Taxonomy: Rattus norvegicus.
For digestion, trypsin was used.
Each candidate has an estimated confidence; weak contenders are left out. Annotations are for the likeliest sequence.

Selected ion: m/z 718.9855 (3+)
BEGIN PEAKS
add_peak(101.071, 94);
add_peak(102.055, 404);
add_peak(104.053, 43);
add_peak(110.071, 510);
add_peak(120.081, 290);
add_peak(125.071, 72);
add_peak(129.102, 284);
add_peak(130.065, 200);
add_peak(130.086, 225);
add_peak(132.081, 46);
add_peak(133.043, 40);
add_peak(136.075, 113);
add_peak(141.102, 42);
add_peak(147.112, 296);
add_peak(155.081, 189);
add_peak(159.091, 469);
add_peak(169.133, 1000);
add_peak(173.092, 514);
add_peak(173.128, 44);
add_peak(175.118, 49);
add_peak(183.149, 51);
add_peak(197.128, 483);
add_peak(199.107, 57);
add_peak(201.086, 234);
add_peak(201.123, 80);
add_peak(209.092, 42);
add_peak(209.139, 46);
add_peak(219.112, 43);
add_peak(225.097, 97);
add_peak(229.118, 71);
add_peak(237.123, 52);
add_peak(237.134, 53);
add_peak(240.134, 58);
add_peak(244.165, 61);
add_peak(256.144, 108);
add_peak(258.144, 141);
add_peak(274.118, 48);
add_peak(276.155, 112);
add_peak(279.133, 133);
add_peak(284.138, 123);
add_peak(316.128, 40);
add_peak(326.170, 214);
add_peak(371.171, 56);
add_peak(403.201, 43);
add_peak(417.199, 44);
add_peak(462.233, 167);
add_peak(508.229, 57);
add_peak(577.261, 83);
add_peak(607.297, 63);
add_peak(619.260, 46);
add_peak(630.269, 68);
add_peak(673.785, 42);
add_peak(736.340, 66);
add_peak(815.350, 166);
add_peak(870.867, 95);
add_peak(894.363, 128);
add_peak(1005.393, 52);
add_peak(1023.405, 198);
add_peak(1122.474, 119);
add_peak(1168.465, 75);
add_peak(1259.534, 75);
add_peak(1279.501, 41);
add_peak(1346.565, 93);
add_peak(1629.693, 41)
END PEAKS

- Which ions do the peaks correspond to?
  - 147.112: y(1)
- 276.155: y(2)
- 462.233: y(3)
- 577.261: y(4)
- 894.363: y(7)
- 1023.405: y(8)
- 1122.474: y(9)
- 1259.534: y(10)
- 630.269: y(10)^2
- 1346.565: y(11)
- 673.785: y(11)^2
- 1629.693: y(13)
- 815.350: y(13)^2
- 201.086: b(2)
- 129.102: y(1)-H2O
- 130.086: y(1)-NH3
- 258.144: y(2)-H2O
- 1005.393: y(8)-H2O
- 870.867: y(14)-H2O^2
- 508.229: b(9)-H2O^2
- 173.092: a(2)
- 169.133: int. PV-CO
- 197.128: int. PV
- 201.123: int. VE-CO
- 209.139: int. HV-CO
- 225.097: int. SH
- 229.118: int. VE
- 237.134: int. HV
- 256.144: int. PW-CO
- 274.118: int. WS
- 284.138: int. PW
- 316.128: int. WE
- 326.170: int. EPV
- 371.171: int. PWS
- 607.297: int. PWSHV
- 736.340: int. PWSHVE
- 102.055: immonium E
- 104.053: immonium M
- 110.071: immonium H
- 159.091: immonium W

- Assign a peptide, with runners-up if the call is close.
  1. AEPVEPWSHVEGMEDWEK	99%

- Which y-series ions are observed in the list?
  y1, y2, y3, y4, y7, y8, y9, y10, y11 and y13.

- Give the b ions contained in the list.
  b2.

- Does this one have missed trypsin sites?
  The peptide contains none.